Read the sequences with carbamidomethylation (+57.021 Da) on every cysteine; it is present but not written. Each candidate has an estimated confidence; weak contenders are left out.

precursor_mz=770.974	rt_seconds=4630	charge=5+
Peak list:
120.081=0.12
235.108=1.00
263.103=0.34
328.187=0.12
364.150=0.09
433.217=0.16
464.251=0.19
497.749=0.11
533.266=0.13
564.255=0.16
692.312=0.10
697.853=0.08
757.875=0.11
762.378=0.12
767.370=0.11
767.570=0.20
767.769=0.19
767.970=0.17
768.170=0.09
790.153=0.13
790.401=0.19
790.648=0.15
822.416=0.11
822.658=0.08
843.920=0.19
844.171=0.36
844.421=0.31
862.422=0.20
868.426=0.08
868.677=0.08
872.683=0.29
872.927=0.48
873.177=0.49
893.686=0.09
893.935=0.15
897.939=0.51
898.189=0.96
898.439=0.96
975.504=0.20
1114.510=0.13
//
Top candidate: no confident match
Observed mass: 3849.834 Da

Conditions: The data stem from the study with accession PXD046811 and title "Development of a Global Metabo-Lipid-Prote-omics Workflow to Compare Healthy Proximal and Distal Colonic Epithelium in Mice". The sample under study is from Mus musculus. Recorded for this sample: genotype: wild type; health: healthy. Cleaved with trypsin. The instrument was Q Exactive HF-X, and the fragmentation method was HCD.